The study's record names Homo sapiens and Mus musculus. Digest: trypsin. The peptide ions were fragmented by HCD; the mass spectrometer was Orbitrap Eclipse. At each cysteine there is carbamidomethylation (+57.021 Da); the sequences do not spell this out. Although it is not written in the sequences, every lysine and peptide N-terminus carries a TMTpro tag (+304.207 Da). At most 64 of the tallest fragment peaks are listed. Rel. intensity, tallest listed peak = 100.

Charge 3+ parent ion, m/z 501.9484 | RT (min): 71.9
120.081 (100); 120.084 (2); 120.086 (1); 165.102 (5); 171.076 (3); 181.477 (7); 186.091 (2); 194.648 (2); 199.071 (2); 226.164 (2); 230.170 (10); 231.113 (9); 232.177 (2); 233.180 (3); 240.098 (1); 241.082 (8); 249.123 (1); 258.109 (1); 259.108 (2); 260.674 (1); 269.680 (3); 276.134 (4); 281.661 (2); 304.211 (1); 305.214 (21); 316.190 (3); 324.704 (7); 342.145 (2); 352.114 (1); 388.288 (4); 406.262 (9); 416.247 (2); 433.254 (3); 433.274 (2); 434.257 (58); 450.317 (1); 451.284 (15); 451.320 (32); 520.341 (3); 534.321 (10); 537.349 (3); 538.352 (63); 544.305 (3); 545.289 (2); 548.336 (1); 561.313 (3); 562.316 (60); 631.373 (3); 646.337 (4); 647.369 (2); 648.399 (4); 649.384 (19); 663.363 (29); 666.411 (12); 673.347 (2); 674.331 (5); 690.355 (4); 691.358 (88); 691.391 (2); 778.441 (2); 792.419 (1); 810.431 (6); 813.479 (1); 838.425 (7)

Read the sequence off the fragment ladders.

The neutral mass of the precursor (m/z 501.9484, 3+) is 1502.823 Da.

y series, C-terminal residue first, counted from water plus a proton (19.018):
y1 451.320: +432.302 = K(+304.21)
y2 538.352: +87.032 = S
y3 666.411: +128.059 = Q
y4 813.479: +147.068 = F
What is left from the last y ion to MH+: 690.35 = a gap that this step does not resolve

b series, reading in from the N-terminus, initial value a proton (1.007):
b1 434.257: +433.250 = E with the terminal +304.21
b2 562.316: +128.059 = Q
b3 691.358: +129.042 = E
b4 838.425: +147.067 = F
Last b -> MH+ - H2O (whole peptide): 647.40 = a gap that this step does not resolve

The peptide that matches is EQEFQSK, with a calculated mass of 1502.823 Da.

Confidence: 0.99
Fragment matches: 120.081 = imm(F); 226.164 = y1^2+; 240.098 = int(QE-H2O); 258.109 = int(QE); 260.674 = y2-H2O^2+; 269.680 = y2^2+; 276.134 = int(FQ); 305.214 = intact tag; 324.704 = y3-H2O^2+; 406.262 = a1; 434.257 = b1; 451.320 = y1; 520.341 = y2-H2O; 534.321 = a2; 538.352 = y2; 544.305 = b2-H2O; 545.289 = b2-NH3; 562.316 = b2; 648.399 = y3-H2O; 649.384 = y3-NH3; 663.363 = a3; 666.411 = y3; 673.347 = b3-H2O; 674.331 = b3-NH3; 691.358 = b3; 810.431 = a4; 813.479 = y4; 838.425 = b4